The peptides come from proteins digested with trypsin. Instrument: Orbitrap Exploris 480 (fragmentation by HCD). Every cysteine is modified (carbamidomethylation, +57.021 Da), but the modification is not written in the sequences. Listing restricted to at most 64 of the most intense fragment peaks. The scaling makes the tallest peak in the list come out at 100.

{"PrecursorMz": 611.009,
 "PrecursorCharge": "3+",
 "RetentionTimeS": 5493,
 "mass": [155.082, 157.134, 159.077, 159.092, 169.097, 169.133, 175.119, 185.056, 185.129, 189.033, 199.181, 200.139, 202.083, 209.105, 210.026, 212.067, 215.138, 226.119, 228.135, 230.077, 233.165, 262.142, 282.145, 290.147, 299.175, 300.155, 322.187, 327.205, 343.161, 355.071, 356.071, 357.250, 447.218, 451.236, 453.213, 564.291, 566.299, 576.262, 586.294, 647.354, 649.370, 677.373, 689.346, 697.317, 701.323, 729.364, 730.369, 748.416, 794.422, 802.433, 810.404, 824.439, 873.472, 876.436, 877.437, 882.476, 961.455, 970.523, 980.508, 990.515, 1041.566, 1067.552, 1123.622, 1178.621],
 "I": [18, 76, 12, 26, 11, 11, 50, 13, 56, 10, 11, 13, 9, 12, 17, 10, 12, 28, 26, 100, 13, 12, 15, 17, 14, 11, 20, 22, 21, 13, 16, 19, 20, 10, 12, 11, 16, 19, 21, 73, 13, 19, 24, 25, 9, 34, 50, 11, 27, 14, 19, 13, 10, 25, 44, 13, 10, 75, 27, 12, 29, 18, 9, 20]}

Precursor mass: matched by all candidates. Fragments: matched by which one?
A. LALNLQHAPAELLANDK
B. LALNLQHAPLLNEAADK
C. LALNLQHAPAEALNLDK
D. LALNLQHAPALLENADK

The answer is D. The matched b and y ions number 8 for A, 6 for B, 7 for C and 10 for D.

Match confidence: almost certain
Annotation:
157.13,a2
970.52,y9
185.13,b2
1041.57,y10
689.35,y6
447.22,y4
1178.62,y11
576.26,y5
802.43,y7
262.14,y2
873.47,y8